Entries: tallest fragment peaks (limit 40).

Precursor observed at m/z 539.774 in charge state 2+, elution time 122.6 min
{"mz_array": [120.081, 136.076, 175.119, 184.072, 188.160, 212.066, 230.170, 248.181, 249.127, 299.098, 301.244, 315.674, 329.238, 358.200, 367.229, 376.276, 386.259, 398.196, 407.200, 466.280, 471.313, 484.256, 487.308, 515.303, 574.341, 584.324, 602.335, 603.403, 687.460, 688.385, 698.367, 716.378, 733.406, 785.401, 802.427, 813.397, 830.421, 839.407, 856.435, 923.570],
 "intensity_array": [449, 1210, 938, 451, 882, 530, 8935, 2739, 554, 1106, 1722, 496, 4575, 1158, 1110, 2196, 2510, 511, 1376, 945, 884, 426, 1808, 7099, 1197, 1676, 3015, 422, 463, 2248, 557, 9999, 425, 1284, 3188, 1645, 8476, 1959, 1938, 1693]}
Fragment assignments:
cleaved tag	230.170
y2	249.127
a1	301.244
b1	329.238
b2	386.259
a3	487.308
b3	515.303
a4	574.341
b4-H2O	584.324
b4	602.335
a5	688.385
b5-H2O	698.367
b5	716.378
a6	802.427
b6-NH3	813.397
b6	830.421
Candidates, best first:
- (+229.16)-VGESNNMV [98%]
Mods: a TMT 6/10/11-plex tag on the N-terminus | Elemental formula: C41[13C]4H76N11[15N]O16S | Calculated mass: 1077.5327 Da | Share of listed intensity explained: 70% | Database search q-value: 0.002 | Protein match: Vesicle transport protein GOT1B (GOLT1B, Q9Y3E0) | Residues: 131-138 | Protein's organism: Homo sapiens | Neutral mass: 1077.533 Da | Residues whose order the peaks leave open: M7-V8

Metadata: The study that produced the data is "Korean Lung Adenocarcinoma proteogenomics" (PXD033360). Origin (species): Homo sapiens. Sample conditions: material: lung tissue; clinical group: never-smoker lung adenocarcinoma without EGFR or ALK alteration; extract: tryptic peptides, high-pH reversed-phase fraction, global proteome; fraction: 22. The digesting enzyme was trypsin. Acquired on Q Exactive with HCD.